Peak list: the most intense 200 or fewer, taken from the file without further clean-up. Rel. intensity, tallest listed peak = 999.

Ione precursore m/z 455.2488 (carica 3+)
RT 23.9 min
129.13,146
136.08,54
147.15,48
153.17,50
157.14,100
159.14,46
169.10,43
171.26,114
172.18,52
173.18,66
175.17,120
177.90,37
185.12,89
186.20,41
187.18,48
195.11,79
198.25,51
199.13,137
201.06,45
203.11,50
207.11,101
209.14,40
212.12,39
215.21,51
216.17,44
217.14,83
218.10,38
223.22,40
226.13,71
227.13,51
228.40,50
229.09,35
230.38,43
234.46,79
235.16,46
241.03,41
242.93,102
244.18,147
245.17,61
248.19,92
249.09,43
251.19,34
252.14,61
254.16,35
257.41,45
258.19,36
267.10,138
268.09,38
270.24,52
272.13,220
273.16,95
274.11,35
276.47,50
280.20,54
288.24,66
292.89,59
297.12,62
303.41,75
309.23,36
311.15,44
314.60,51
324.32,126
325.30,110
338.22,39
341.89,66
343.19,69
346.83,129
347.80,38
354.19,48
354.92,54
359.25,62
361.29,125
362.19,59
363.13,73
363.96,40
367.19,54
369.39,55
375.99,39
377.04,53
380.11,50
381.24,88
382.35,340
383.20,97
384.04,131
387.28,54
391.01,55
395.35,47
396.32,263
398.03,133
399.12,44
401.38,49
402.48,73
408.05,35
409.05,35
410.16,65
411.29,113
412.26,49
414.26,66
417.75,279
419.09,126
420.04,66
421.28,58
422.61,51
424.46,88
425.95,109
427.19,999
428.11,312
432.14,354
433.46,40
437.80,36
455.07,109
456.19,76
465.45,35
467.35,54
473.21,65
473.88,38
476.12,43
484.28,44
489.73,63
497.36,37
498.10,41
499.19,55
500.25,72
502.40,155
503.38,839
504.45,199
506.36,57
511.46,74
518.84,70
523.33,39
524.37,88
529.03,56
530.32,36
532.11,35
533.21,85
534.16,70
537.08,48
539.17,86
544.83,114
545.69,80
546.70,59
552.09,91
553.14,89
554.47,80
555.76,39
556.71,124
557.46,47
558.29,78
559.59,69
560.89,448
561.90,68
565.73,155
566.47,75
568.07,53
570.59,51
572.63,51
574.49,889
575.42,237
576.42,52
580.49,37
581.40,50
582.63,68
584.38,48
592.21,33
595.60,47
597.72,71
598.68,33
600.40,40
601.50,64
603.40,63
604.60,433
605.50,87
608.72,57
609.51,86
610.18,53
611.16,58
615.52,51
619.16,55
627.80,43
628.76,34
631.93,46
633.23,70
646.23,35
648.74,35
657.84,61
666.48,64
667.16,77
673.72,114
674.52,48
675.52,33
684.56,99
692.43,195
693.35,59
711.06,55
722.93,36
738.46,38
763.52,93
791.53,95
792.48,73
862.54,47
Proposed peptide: (cam)-VSVAEHSLHLSK
Est. probability: 80%
Alternative assignments: none in contention
Measured neutral mass: 1362.725 Da
Peak labels:
129.13 a1 or y1-18
147.15 y1
157.14 b1
217.14 y2-17
244.18 b2
396.32 b4-18
411.29 y7^2
414.26 b4
484.28 y4
560.89 y10^2
565.73 b10^2
604.60 y11^2
609.51 b11^2
684.56 y6

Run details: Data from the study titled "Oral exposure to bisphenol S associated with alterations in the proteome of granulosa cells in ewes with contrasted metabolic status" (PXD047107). Derived from Ovis aries. Sample conditions: strain: Ile-de-France; material: granulosa cells from preovulatory follicles; fraction: gel band 4. Protease for the digest: trypsin. MS used: LTQ Orbitrap Velos. Fragment masses are of low resolution, good to about 0.5 m/z.